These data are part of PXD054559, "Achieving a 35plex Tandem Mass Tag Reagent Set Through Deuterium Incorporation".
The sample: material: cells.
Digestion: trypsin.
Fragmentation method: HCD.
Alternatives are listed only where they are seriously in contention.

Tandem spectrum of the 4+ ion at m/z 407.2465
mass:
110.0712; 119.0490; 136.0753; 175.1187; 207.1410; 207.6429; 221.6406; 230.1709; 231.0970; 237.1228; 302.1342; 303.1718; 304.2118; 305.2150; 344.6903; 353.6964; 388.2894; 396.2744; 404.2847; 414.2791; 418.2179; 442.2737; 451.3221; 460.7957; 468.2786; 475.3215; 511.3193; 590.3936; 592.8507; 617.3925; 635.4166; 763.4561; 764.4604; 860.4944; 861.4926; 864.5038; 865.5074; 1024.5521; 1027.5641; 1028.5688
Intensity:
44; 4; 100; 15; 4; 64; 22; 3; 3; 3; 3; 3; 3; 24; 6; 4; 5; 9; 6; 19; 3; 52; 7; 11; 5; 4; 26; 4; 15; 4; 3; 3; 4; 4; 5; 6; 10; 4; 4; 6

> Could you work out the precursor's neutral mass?
It is 1624.957 Da, since (m/z − 1.00728) × 4 gives that value.

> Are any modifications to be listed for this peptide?
Yes. Modification list: a TMTpro tag on the N-terminus and a TMTpro tag on K7.

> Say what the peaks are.
175.1187 y1 +R, 304.2118 y2 2+ +K(tmtpro), 396.2744 y4 2+ +AI, 460.7957 y5 2+ +E, 511.3193 y6 2+ +T, 592.8507 y7 2+ +Y, 442.2737 b1 +(tmtpro)-H, 221.6406 b1 2+, 303.1718 b2 2+ +Y, 353.6964 b3 2+ +T, 418.2179 b4 2+ +E, 590.3936 y2-NH3, 344.6903 b3-H2O 2+, 414.2791 a1, 231.0970 internal TE, 302.1342 internal TEA, 110.0712 imm(H), 136.0753 imm(Y), 305.2150 intact tag

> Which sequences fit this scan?
(tmtpro)-HYTEAIK(tmtpro)R - 0.99

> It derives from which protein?
Stress-induced-phosphoprotein 1 (STIP1, P31948), residues 382 to 389.

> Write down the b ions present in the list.
b1, b2, b3 and b4.

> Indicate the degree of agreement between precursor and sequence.
The expected m/z is 407.2459, making the error +1.4 ppm.